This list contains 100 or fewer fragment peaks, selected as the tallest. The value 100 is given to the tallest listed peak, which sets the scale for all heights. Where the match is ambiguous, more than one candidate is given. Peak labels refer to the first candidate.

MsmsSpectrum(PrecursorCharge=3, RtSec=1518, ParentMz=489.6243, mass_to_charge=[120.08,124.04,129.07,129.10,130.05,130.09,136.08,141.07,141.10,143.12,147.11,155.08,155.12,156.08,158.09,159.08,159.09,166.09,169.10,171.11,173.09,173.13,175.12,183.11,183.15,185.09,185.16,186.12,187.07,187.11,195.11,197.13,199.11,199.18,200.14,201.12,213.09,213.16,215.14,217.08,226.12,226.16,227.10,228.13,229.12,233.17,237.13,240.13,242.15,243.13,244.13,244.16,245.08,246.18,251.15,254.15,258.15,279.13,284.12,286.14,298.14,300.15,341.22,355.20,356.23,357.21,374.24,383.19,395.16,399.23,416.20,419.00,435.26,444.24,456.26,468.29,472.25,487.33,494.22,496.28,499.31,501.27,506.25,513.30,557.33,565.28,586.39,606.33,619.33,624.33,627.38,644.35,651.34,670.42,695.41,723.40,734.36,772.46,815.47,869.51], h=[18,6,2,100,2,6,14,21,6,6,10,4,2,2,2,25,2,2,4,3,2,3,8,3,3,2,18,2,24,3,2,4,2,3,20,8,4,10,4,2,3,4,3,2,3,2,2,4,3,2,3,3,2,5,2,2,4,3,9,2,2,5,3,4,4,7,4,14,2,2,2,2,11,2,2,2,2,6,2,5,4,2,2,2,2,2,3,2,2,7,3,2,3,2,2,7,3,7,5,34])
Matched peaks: 129.10 y1-H2O, 130.09 y1-NH3, 147.11 y1, 159.08 a2, 187.07 b2, 244.16 y4^2, 246.18 y2, 284.12 int PGE, 286.14 int GEV, 300.15 b3, 341.22 int VIQ, 357.21 y3-NH3, 374.24 y3, 383.19 int PGEV, 399.23 b4, 435.26 y8^2, 487.33 y4, 496.28 int PGEVI, 499.31 y9^2, 586.39 y5, 624.33 int PGEVIQ, 695.41 b7, 772.46 y7, 869.51 y8
Proposed peptide: GELVAKPGEVIQVK
Reliability: 0.99
Formula: C66H115N17O20 | Monoisotopic mass: 1465.8504 Da | Intensity explained: 50% | Backbone bonds with an ion: 11 of 13 | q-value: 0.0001 | From protein: Inorganic pyrophosphatase (AA0117_g6906, A0A177DNM8) | Position in protein: 126-139 | Peptide ends: one end was not made by the enzyme | Order not shown by the fragments: G1-E2, G8-E9

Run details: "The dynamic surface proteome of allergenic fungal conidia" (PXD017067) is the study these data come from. Recorded for this sample: organism: Alternaria alternata; material: resting conidia. Proteins were proteolysed with trypsin. Tandem mass spectra were obtained on Q Exactive.